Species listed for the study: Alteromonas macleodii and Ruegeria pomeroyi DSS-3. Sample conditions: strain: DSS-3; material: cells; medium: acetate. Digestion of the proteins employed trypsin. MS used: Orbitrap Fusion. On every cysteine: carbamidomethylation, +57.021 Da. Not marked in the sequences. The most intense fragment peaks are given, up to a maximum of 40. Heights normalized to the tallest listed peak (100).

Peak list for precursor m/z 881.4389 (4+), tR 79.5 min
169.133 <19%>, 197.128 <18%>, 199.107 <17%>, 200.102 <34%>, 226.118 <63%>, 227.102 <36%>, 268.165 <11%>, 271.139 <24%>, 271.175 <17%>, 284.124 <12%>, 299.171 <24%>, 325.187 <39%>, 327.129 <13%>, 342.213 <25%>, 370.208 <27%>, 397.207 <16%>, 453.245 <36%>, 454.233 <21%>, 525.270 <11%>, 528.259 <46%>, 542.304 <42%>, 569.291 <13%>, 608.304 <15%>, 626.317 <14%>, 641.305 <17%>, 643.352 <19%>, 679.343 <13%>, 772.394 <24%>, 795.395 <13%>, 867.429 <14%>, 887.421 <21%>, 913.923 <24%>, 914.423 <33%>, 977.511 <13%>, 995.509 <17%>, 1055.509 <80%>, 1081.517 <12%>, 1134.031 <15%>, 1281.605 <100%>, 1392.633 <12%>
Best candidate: GAAVAPVEQTAPEPVAEATPQVQPEPADETPAQAR (90%)
Modifications: none
Formula: C151H240N42O55
Calculated mass: 3521.7274 Da
Mass error: -0.3 ppm
Explained intensity: 85%
Bond coverage: 11 of 34
Source protein: Peptidoglycan binding domain protein (SPO1354, Q5LTQ9)
Protein positions: 174-208
Protein's organism: Ruegeria pomeroyi
Residues whose order the peaks leave open: G1-A3, P6-A11, P12-T19, P20-Q23, P24-E25, P26-A27, P31-R35
Identified fragments:
169.133 <19%> [int. PV-CO], 197.128 <18%> [int. PV], 199.107 <17%> [int. TP], 200.102 <34%> [b3+], 226.118 <63%> [int. PQ], 227.102 <36%> [int. PE], 268.165 <11%> [int. VAP], 271.139 <24%> [int. AQA], 271.175 <17%> [a4+], 284.124 <12%> [int. PAD], 299.171 <24%> [b4+], 325.187 <39%> [int. PQV], 327.129 <13%> [unknown], 342.213 <25%> [a5+], 370.208 <27%> [b5+], 397.207 <16%> [int. APVE], 453.245 <36%> [int. PQVQ], 454.233 <21%> [unknown], 525.270 <11%> [unknown], 528.259 <46%> [y10++], 542.304 <42%> [y5+], 569.291 <13%> [int. PVAEAT], 608.304 <15%> [unknown], 626.317 <14%> [int. PVEQTA], 641.305 <17%> [y12++], 643.352 <19%> [y6+], 679.343 <13%> [int. PQVQPE], 772.394 <24%> [y7+], 795.395 <13%> [unknown], 867.429 <14%> [y16++], 887.421 <21%> [y8+], 913.923 <24%> [unknown], 914.423 <33%> [unknown], 977.511 <13%> [b11-H2O+], 995.509 <17%> [b11+], 1055.509 <80%> [y10+], 1081.517 <12%> [unknown], 1134.031 <15%> [unknown], 1281.605 <100%> [y12+], 1392.633 <12%> [y13-NH3+]